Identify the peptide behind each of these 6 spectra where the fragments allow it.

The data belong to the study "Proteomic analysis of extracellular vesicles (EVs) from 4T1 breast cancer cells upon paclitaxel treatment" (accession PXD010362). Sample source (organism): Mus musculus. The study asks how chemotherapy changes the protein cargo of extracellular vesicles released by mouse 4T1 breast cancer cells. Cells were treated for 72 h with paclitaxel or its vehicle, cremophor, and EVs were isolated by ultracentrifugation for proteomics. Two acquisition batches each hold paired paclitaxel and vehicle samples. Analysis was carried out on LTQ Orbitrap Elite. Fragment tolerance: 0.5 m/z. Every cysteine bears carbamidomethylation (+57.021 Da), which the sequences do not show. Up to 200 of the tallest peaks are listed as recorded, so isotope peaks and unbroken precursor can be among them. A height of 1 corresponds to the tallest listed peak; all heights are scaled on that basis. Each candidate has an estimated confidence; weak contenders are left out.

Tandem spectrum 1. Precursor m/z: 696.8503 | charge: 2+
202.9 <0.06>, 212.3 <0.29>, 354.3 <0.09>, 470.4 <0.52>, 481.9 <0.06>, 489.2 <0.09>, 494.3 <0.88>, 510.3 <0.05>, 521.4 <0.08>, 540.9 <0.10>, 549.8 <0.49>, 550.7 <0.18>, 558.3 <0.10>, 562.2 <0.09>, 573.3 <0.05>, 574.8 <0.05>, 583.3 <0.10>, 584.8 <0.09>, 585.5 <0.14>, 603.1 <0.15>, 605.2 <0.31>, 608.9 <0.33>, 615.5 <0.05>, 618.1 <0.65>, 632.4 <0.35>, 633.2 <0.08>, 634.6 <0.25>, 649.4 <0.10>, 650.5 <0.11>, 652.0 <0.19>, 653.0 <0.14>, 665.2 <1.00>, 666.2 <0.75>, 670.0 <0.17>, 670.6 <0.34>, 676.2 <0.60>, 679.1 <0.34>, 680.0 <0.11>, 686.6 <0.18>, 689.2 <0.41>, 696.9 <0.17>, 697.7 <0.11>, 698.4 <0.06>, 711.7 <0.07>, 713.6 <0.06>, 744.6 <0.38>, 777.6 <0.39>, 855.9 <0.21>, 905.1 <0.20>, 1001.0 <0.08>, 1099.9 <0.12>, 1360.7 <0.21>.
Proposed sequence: no reliable match

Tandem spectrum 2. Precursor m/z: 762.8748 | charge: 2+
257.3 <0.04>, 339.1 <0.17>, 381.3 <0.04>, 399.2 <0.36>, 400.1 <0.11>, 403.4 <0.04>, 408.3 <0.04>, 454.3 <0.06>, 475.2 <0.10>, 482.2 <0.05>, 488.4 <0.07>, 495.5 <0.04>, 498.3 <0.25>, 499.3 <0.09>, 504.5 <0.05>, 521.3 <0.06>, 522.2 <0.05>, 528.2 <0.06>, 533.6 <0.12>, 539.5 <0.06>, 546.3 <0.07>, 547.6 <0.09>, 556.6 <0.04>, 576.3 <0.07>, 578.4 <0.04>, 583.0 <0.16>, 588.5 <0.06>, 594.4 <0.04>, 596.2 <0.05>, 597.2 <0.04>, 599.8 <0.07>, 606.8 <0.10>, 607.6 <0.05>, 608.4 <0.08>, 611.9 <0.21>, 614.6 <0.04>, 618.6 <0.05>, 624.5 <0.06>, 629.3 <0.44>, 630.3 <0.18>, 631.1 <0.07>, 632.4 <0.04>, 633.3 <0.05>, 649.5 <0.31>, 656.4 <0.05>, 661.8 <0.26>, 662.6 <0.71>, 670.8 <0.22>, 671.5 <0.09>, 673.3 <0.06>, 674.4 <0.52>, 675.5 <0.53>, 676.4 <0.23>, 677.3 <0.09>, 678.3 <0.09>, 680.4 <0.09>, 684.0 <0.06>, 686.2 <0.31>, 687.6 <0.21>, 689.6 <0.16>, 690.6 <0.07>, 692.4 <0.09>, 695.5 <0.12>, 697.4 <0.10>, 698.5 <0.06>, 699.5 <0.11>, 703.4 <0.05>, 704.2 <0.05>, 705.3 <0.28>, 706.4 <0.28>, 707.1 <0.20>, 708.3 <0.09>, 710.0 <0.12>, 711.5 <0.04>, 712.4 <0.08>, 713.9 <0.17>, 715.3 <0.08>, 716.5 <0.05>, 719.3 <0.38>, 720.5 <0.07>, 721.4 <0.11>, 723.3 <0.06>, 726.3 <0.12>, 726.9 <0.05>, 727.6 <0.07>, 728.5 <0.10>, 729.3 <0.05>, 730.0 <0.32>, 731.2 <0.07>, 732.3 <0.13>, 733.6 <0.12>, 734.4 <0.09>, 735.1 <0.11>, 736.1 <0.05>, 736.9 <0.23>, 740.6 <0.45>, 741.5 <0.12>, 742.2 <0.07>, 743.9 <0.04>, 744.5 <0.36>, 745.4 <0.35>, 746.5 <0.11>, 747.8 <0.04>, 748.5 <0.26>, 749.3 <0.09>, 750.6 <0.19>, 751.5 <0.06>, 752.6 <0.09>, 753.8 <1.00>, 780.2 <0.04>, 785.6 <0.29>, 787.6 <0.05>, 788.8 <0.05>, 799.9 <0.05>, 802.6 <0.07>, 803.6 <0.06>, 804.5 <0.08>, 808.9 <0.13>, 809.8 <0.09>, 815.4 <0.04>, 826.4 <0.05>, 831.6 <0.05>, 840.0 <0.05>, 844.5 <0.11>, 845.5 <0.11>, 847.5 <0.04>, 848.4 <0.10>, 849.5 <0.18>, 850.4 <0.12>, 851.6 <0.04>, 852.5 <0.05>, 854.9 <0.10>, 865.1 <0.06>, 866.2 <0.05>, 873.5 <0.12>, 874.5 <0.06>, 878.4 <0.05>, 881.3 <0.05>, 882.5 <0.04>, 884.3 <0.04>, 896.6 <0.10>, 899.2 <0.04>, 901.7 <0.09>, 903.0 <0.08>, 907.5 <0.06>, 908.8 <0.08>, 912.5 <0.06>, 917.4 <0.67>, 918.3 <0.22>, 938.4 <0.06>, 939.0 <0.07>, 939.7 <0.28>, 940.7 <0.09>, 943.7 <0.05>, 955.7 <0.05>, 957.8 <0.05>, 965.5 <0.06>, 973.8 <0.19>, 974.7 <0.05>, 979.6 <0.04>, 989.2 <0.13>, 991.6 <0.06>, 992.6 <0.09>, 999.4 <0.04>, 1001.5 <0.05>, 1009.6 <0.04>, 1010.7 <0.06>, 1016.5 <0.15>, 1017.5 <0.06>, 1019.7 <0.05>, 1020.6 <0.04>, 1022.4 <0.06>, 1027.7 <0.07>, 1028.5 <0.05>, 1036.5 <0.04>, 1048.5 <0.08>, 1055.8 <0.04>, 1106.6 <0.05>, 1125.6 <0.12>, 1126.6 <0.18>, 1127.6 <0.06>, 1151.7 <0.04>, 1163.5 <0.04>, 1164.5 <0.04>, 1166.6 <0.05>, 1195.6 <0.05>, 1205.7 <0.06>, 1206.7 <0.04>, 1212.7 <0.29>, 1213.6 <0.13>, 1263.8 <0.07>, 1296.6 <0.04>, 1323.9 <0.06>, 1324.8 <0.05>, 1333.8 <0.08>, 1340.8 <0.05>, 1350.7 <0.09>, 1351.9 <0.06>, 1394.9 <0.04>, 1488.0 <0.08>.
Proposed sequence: no confident match

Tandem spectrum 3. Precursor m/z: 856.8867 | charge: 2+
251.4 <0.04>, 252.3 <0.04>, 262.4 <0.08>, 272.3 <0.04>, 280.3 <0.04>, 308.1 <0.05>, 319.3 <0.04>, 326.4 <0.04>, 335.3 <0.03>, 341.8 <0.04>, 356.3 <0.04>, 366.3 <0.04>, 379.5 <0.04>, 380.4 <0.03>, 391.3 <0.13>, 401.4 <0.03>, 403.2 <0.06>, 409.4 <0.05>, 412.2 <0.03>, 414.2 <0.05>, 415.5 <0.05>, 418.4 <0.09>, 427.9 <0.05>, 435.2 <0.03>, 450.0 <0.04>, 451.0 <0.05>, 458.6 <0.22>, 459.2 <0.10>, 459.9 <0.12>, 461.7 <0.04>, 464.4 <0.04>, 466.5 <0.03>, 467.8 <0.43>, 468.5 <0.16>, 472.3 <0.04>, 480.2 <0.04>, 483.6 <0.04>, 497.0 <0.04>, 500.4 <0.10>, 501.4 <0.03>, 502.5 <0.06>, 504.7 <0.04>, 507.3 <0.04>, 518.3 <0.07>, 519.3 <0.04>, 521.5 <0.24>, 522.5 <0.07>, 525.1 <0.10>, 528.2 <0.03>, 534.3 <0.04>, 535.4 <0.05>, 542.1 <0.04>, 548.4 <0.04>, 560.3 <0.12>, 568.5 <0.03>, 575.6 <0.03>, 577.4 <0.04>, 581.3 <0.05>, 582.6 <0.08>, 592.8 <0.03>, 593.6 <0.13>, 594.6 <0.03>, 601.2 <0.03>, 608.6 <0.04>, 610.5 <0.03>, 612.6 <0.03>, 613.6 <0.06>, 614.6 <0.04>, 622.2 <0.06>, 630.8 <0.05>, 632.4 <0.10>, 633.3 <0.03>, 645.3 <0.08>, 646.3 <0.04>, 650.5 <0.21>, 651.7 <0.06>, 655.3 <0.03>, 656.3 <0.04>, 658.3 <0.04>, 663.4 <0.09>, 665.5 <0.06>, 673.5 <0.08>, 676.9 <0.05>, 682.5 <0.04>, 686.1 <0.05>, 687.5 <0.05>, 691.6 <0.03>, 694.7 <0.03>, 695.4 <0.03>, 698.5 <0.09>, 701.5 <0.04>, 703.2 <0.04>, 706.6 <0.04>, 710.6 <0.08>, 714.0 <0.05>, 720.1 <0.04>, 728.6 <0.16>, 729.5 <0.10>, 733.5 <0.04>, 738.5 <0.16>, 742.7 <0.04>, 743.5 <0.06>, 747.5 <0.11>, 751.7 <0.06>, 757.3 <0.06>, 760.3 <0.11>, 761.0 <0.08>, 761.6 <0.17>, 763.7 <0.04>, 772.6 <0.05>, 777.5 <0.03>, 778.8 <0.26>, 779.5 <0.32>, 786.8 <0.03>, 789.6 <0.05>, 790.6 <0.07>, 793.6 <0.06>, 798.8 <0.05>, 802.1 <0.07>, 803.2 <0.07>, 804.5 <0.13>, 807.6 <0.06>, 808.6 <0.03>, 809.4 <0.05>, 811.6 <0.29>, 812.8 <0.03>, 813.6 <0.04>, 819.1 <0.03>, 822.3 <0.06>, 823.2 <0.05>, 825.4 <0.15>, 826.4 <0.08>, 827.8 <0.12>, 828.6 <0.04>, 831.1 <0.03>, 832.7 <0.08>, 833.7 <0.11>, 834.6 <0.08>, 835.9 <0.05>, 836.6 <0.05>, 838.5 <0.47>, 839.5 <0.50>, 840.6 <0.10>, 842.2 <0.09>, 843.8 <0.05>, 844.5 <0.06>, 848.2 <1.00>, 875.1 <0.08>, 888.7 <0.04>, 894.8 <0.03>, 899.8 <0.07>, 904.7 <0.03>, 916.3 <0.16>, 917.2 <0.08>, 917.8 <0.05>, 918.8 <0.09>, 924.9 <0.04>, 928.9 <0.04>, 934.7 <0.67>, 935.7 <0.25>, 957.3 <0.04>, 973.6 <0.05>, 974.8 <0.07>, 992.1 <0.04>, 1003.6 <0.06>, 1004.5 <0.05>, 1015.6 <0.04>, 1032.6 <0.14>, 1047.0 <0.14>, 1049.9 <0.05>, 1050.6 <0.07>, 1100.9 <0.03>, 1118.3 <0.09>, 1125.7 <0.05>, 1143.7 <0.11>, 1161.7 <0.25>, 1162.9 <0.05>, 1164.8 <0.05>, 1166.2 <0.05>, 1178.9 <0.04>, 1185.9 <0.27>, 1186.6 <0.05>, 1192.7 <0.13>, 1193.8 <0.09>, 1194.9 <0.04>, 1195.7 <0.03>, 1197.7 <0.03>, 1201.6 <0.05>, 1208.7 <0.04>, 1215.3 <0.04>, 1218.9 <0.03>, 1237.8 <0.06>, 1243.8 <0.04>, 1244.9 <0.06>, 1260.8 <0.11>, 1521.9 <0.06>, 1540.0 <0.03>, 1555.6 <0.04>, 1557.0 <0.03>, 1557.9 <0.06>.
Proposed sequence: unidentified

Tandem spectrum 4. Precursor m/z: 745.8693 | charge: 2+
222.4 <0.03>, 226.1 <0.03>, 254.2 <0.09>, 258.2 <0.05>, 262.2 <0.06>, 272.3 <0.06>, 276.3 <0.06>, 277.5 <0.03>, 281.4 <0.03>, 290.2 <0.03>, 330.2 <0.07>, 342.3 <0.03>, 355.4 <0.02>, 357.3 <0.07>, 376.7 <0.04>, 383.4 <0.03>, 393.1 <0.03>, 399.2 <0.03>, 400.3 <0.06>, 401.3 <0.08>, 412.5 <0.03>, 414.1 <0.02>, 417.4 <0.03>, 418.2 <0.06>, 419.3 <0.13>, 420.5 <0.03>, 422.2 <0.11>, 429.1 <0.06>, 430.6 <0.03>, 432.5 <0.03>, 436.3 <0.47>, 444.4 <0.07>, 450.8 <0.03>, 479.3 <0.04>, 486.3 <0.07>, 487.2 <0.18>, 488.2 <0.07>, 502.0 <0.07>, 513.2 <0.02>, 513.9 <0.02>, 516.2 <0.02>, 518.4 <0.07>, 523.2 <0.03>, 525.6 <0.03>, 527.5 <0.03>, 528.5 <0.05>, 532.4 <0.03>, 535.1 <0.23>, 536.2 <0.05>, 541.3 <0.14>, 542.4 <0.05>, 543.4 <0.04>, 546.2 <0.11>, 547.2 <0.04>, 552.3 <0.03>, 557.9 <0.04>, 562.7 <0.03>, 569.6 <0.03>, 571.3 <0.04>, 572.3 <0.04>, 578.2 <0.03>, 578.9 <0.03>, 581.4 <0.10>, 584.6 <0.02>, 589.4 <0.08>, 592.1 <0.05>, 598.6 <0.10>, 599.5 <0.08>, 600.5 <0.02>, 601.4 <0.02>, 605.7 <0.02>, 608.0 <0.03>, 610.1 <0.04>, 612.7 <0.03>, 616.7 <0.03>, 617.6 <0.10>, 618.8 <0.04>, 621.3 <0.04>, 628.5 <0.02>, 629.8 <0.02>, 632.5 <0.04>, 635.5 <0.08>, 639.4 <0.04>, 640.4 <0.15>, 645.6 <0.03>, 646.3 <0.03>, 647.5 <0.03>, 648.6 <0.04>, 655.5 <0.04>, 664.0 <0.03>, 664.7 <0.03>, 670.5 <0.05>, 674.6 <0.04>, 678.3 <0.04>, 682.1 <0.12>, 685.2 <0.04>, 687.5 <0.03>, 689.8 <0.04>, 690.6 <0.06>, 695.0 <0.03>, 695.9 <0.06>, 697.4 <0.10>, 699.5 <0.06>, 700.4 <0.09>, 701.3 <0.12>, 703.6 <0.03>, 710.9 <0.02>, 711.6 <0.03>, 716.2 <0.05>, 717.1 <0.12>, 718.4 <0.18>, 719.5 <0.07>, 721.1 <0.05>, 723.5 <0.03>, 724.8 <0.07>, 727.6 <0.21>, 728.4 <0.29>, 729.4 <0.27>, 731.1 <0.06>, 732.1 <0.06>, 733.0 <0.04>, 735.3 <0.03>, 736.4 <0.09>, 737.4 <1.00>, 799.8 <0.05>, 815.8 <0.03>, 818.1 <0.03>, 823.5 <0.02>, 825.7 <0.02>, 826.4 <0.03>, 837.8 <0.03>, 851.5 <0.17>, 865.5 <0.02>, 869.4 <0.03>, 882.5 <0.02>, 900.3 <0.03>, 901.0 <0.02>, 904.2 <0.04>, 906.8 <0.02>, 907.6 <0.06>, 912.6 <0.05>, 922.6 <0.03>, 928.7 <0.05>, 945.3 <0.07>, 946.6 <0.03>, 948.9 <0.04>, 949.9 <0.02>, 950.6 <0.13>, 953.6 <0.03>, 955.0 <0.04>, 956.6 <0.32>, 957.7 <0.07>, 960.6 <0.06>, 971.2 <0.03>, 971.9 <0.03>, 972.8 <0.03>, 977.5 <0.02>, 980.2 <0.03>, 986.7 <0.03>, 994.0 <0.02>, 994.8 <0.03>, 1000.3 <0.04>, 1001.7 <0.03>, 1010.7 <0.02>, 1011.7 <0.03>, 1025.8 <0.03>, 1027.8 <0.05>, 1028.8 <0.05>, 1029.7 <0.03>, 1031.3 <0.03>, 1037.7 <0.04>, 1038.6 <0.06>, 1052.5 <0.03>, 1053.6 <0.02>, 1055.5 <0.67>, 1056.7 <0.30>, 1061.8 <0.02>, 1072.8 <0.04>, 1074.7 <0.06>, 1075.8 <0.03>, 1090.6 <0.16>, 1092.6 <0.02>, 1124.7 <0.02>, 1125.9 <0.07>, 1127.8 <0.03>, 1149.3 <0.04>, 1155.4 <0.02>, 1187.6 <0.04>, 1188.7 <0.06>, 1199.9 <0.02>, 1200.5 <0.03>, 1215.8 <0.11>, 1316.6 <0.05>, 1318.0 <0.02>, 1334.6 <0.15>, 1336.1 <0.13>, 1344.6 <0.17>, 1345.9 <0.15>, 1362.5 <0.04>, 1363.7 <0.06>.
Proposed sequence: RPYEAEPLVCEK
Certainty: high, 99%
Explained peaks: 254.2: b_2, 399.2: b_3-H2O, 422.2: b_7(2+), 436.3: y_3, 535.1: y_4, 536.2: y_4+i, 546.2: b_4, 547.2: b_4+i, 728.4: b_6-H2O or y_6-NH3, 956.6: b_8, 957.7: b_8+i, 1055.5: b_9, 1056.7: b_9+i, 1215.8: b_10, 1334.6: y_11, 1344.6: b_11

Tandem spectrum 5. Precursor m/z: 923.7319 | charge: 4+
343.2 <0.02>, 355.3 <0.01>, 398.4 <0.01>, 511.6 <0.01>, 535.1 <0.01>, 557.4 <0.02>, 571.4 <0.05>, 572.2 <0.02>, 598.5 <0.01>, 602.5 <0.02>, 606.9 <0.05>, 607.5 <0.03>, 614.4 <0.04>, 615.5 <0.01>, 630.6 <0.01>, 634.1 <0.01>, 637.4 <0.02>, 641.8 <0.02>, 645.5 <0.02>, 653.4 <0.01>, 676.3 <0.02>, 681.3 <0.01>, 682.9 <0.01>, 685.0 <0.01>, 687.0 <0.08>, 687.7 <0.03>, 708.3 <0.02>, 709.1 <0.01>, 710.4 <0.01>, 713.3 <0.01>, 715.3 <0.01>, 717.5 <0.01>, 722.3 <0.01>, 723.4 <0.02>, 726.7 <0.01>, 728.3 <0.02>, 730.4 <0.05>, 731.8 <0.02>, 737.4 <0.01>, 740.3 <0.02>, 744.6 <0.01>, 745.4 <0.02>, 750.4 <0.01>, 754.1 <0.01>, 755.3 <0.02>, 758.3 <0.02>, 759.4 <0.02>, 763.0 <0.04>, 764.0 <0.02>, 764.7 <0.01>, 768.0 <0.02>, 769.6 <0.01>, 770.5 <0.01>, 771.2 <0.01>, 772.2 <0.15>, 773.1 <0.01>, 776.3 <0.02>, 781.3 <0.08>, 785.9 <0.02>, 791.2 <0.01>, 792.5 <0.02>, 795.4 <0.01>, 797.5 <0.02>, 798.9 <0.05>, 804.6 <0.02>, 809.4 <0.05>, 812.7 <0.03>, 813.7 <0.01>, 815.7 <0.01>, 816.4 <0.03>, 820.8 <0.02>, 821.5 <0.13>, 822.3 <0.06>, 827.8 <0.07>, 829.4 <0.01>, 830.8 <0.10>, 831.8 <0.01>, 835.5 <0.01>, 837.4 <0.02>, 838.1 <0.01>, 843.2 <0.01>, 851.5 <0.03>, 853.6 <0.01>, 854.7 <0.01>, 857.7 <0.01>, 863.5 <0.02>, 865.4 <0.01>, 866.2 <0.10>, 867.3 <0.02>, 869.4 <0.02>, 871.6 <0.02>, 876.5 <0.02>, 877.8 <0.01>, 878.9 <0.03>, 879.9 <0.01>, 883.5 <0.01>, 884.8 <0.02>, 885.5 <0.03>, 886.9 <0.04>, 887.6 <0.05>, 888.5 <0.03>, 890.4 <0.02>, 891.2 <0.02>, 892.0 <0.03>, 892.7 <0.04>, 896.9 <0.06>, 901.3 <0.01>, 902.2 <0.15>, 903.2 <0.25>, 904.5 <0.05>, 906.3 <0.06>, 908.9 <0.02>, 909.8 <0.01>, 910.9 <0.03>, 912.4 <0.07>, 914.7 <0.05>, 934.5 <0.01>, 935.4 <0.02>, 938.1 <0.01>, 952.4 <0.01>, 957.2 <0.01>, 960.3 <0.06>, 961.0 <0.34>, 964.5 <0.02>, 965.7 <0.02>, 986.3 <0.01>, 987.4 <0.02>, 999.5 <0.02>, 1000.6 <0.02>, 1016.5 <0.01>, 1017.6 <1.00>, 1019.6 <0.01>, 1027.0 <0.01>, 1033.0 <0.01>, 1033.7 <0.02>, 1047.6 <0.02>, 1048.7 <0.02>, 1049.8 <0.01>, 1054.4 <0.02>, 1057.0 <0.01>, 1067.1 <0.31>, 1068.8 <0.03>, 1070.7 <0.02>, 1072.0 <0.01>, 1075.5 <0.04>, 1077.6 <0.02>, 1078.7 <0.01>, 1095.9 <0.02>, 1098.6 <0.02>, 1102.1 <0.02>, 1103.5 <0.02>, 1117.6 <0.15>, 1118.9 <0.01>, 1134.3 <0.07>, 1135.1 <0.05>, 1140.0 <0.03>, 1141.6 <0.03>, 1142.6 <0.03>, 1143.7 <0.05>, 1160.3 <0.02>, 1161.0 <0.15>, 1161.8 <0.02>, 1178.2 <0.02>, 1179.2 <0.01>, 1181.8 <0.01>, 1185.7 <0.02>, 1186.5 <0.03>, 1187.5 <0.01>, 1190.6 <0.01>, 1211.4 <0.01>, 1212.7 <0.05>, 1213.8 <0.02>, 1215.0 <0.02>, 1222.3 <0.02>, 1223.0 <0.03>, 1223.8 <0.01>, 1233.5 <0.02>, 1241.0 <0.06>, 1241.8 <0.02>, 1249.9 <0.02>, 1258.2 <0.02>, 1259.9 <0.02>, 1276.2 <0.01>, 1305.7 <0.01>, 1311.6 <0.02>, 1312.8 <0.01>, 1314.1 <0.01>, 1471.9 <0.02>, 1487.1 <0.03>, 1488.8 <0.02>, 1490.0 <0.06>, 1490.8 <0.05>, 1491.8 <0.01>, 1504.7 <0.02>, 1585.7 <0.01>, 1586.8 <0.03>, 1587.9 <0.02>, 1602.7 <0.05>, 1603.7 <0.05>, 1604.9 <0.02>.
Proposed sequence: LYLVRPEQAAACSTVLDPNVLVTCNKPHQEIR
Certainty: high, 99%
Explained peaks: 645.5: b_5, 687.0: b_12(2+), 772.2: b_14-H2O(2+), 781.3: b_14(2+), 821.5: y_21-H2O(3+) or b_15-H2O(2+), 830.8: b_15(2+), 903.2: y_15(2+), 999.5: b_8, 1000.6: b_8+i, 1141.6: b_10, 1161.0: y_20(2+), 1212.7: b_11, 1213.8: b_11+i, 1311.6: y_23(2+)

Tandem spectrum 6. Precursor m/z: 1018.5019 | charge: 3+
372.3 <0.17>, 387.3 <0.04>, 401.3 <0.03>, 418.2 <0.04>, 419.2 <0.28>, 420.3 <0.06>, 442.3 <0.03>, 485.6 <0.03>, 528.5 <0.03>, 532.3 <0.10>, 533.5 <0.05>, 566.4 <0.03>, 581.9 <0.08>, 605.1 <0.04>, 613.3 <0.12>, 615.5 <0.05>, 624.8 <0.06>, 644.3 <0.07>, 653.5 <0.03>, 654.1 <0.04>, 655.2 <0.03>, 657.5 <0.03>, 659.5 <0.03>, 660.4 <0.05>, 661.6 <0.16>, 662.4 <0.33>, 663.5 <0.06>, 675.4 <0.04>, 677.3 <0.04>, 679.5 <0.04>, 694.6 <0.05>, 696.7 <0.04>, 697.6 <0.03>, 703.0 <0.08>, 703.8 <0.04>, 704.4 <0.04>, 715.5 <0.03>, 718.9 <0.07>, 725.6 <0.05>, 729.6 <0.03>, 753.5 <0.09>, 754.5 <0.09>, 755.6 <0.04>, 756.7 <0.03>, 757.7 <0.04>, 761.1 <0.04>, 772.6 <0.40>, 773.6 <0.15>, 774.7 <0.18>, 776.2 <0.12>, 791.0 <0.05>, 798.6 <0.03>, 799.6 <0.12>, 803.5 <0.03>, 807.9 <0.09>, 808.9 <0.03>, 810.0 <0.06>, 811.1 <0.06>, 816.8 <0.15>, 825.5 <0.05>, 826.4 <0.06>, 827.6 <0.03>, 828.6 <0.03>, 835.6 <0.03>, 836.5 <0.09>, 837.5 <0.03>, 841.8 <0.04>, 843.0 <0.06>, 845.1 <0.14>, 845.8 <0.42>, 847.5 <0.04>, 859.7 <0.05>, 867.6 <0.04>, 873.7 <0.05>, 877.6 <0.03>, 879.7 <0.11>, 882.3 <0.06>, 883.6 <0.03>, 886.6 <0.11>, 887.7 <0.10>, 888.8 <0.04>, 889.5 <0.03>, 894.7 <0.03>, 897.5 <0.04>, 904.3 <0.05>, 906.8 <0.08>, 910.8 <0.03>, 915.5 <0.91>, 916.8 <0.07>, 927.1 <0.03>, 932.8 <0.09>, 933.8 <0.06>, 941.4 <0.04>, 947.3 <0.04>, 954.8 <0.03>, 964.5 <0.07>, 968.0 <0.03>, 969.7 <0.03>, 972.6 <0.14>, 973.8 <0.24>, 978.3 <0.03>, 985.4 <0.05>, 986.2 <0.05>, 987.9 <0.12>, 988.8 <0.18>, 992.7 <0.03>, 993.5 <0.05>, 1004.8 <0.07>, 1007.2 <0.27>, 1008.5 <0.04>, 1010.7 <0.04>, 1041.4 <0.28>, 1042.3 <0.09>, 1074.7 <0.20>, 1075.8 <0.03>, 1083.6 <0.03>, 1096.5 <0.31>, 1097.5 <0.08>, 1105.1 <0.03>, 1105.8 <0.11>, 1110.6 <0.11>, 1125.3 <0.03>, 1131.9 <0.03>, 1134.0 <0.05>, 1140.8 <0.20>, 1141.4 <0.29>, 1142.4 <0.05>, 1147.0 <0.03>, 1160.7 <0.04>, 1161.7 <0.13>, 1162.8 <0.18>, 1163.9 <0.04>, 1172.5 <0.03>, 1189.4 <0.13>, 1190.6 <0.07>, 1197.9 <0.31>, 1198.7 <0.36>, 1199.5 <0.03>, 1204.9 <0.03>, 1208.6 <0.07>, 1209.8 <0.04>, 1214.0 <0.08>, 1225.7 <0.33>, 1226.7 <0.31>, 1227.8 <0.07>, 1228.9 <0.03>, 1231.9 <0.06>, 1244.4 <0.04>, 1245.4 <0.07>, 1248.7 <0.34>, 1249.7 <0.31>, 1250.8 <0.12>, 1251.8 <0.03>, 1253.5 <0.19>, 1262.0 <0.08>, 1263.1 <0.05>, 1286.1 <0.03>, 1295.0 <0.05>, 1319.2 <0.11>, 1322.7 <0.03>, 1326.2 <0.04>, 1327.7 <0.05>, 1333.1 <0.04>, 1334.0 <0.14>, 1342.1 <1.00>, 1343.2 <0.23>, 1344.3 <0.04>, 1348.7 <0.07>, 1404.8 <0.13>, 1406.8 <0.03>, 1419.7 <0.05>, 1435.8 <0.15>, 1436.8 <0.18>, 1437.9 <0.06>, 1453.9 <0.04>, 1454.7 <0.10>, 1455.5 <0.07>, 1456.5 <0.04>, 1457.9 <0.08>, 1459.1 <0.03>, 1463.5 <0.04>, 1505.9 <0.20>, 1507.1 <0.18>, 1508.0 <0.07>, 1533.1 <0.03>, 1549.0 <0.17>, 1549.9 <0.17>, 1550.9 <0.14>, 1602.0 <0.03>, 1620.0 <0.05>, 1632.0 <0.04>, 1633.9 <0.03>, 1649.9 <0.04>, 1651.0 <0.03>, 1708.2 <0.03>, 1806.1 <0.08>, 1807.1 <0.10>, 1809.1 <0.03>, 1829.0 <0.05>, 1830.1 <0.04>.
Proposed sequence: (-17.03)-QFCLQNAQHDPLLTGVSSSTNPFRPQK
Certainty: high, 99%
Explained peaks: 372.3: y_3, 419.2: b_3, 420.3: b_3+i, 528.5: y_4, 532.3: b_4, 613.3: b_10(2+), 660.4: b_5, 703.0: y_13(2+), 753.5: y_14(2+), 772.6: y_6, 773.6: y_6+i, 845.1: b_15-H2O(2+), 886.6: y_7, 932.8: y_25(3+), 972.6: y_18(2+), 987.9: y_8, 1041.4: y_19(2+), 1074.7: y_9, 1075.8: y_9+i, 1110.6: b_9, 1140.8: y_21(2+), 1161.7: y_10, 1197.9: y_22(2+), 1225.7: b_10, 1226.7: b_10+i, 1248.7: y_11, 1249.7: y_11+i, 1262.0: y_23(2+), 1322.7: b_11, 1404.8: y_13, 1435.8: b_12, 1454.7: b_26(2+), 1505.9: y_14, 1507.1: y_14+i, 1549.0: b_13, 1549.9: b_13+i, 1649.9: b_14, 1651.0: b_14+i, 1806.1: b_16, 1807.1: b_16+i